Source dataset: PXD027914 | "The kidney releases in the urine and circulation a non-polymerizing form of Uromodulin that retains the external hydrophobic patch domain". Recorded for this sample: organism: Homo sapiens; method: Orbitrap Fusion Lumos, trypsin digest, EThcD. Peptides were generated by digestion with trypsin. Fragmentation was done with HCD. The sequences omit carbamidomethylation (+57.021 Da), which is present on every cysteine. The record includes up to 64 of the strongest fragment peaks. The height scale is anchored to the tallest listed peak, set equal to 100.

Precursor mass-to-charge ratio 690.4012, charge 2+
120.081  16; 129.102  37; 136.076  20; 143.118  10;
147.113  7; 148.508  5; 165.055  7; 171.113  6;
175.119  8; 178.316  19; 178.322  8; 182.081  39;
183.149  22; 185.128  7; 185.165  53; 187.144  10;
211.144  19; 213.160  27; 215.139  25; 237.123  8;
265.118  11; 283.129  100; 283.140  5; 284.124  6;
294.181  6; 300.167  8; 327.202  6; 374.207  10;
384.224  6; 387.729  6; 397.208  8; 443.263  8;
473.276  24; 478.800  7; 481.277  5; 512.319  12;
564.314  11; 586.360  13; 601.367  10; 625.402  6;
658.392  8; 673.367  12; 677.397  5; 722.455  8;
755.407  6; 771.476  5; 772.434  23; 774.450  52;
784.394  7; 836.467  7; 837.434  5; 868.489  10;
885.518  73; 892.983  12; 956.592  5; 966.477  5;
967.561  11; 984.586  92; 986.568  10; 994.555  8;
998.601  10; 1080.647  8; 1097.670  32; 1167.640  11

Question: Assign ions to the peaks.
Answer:
- y1 +Y, 182.081
- y2 +T, 283.129
- y7, 868.489
- y10 +NGK, 1167.640
- b2 +VL, 213.160
- b3 +N, 327.202
- b4 +G, 384.224
- b5 +K, 512.319
- b7 +PL, 722.455
- b8 +Y, 885.518
- b8 2+, 443.263
- b9 +V, 984.586
- b10 +I, 1097.670
- y2-H2O, 265.118
- b9-NH3, 967.561
- b10-NH3, 1080.647
- a2, 185.165
- a9, 956.592
- internal PL-CO, 183.149
- internal IT-CO, 187.144
- internal PL, 211.144
- internal IT, 215.139
- internal NGK, 300.167
- internal PLY, 374.207
- internal PLYV, 473.276
- internal PLYVI, 586.360
- Y immonium, 136.076

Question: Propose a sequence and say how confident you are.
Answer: VLNGKPLYVITY
Estimated confidence: 0.99

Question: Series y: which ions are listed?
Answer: y1, y2, y7 and y10.

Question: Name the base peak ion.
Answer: Peak m/z 283.129 -> y2: the last 2 residues (TY), charge 1+.

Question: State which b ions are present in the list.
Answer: b2, b3, b4, b5, b7, b8, b9 and b10.